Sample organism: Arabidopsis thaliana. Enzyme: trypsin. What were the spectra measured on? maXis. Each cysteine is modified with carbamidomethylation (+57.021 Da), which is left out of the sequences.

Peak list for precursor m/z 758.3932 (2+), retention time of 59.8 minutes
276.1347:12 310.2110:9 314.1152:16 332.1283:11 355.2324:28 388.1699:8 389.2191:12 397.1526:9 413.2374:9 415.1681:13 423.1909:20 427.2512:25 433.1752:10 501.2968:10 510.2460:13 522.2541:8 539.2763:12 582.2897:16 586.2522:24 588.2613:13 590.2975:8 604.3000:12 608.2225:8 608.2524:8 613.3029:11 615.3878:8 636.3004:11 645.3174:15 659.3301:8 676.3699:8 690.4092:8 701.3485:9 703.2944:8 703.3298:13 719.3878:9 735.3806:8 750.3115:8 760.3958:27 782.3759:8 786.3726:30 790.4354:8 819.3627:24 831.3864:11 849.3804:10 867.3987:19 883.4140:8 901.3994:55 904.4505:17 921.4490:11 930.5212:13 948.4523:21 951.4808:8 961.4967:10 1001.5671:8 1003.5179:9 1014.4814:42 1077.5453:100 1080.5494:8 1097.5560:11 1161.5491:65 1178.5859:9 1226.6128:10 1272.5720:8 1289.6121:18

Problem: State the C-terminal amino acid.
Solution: K, that is, lysine.

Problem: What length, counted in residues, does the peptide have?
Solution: A total of 12 residues.

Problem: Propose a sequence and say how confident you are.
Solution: ILQFLDSIYM(ox)EK
Reliability: confident
Other contenders: none found

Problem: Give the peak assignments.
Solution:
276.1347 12 none
310.2110 9 none
314.1152 16 none
332.1283 11 none
355.2324 28 b3
388.1699 8 none
389.2191 12 internal LQF
397.1526 9 none
413.2374 9 none
415.1681 13 none
423.1909 20 y3
427.2512 25 none
433.1752 10 none
501.2968 10 none
510.2460 13 none
522.2541 8 y4-CH4SO
539.2763 12 none
582.2897 16 none
586.2522 24 y4
588.2613 13 none
590.2975 8 none
604.3000 12 none
608.2225 8 none
608.2524 8 none
613.3029 11 none
615.3878 8 b5
636.3004 11 y10-H2O(2+)
645.3174 15 y10(2+)
659.3301 8 none
676.3699 8 none
690.4092 8 none
701.3485 9 none
703.2944 8 none
703.3298 13 none
719.3878 9 none
735.3806 8 none
750.3115 8 none
760.3958 27 none
782.3759 8 none
786.3726 30 y6
790.4354 8 none
819.3627 24 none
831.3864 11 none
849.3804 10 none
867.3987 19 none
883.4140 8 none
901.3994 55 y7
904.4505 17 none
921.4490 11 none
930.5212 13 b8
948.4523 21 none
951.4808 8 none
961.4967 10 none
1001.5671 8 none
1003.5179 9 none
1014.4814 42 y8
1077.5453 100 none
1080.5494 8 none
1097.5560 11 y9-CH4SO
1161.5491 65 y9
1178.5859 9 none
1226.6128 10 none
1272.5720 8 y10-NH3
1289.6121 18 y10